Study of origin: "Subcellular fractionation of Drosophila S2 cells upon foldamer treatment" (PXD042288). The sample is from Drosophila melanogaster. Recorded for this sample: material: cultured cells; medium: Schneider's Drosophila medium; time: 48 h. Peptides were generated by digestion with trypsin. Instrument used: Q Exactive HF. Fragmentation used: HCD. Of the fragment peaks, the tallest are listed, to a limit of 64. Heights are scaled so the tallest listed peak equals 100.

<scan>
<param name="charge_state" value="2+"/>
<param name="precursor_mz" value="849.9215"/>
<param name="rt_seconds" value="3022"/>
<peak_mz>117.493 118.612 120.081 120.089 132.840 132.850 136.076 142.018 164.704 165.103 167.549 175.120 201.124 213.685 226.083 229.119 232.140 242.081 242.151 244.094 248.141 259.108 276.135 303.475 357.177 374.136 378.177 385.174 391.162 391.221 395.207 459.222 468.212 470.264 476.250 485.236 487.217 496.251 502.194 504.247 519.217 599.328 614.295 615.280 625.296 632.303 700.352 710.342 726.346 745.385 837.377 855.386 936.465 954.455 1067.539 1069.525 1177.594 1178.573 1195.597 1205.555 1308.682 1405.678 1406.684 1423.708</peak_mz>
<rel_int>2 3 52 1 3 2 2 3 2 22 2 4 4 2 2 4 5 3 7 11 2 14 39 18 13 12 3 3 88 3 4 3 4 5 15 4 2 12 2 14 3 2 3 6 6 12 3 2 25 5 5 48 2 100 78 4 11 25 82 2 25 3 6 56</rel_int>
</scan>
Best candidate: FQDIQIVETETYGR (prob. 0.99)
PTMs: none; Formula: C75H115N19O26; Monoisotopic mass: 1697.8261 Da; Precursor error: +1.4 ppm; Share of listed intensity explained: 89%; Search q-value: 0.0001; Taxon: Drosophila melanogaster
Assigned peaks: y1 = 175.12, y2 = 232.14, y3 = 395.21, y4 = 496.25, y5 = 625.30, y6 = 726.35, y7 = 855.39, y8 = 954.46, y9 = 1067.54, y10 = 1195.60, y11 = 1308.68, y12 = 1423.71, b2 = 276.14, b3 = 391.16, b4 = 504.25, b5 = 632.30, b6 = 745.39, y3-NH3 = 378.18, y7-H2O = 837.38, y10-H2O = 1177.59, y10-NH3 = 1178.57, y12-NH3 = 1406.68, b2-NH3 = 259.11, b3-NH3 = 374.14, b4-NH3 = 487.22, b5-H2O = 614.30, b5-NH3 = 615.28, a2 = 248.14, a4 = 476.25, int(DI-CO) = 201.12, int(DI) = 229.12, int(IQ) = 242.15, int(QD) = 244.09, int(QDI) = 357.18, int(DIQI) = 470.26, int(QDIQ) = 485.24, Imm-F = 120.08, Imm-Y = 136.08